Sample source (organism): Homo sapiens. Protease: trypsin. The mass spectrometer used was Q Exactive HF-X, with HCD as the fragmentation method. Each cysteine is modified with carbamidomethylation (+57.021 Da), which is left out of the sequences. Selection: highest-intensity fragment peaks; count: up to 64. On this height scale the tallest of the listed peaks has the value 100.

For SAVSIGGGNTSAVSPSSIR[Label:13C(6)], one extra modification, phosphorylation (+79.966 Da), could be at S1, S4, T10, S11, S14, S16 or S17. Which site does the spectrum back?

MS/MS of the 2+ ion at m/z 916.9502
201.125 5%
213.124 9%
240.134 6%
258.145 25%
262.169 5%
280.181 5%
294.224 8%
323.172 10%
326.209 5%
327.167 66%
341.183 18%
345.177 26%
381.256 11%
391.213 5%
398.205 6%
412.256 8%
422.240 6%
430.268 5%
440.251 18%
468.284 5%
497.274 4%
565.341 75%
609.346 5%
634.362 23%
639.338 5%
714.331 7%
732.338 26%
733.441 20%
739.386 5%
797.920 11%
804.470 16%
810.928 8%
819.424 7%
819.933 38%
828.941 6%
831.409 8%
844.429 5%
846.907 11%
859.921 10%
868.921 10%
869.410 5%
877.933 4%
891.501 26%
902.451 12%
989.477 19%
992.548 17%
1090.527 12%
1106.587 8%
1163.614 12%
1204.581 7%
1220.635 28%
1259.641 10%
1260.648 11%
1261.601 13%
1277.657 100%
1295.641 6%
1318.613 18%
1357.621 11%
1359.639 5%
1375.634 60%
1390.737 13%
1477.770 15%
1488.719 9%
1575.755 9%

The modification sits at S14, so the peptide is SAVSIGGGNTSAVS[Phospho]PSSIR[Label:13C(6)]. y4 at 468.284 and y5 at 565.341: consistent with S14, not with S16. Evidence: y6 at 732.338, y7 at 831.409 and y8 at 902.451. Fits S14. Does not fit S11. Fits S14, not S17: y3 at 381.256, y4 at 468.284 and y5 at 565.341.

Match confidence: confident
Peak labels: internal SI (201.125), b3-H2O (240.134), b3 (258.145), y2 (294.224), b4-H2O (327.167), b4 (345.177), y3 (381.256), b5-H2O (440.251), y4 (468.284), b6-H2O (497.274), y5 (565.341), y6-H3PO4 (634.362), y14-H3PO4²⁺ (639.338), y6-H2O (714.331), y6 (732.338), y16-H3PO4²⁺ (739.386), y8-H3PO4 (804.470), y7 (831.409), y9-H3PO4 (891.501), y8 (902.451), y9 (989.477), y10-H3PO4 (992.548), y10 (1090.527), y11-H3PO4 (1106.587), y12-H3PO4 (1163.614), y13-H3PO4 (1220.635), y12 (1261.601), y14-H3PO4 (1277.657), y13 (1318.613), y14-H2O (1357.621), y14 (1375.634), y15-H3PO4 (1390.737), y16-H3PO4 (1477.770), y15 (1488.719), y16 (1575.755)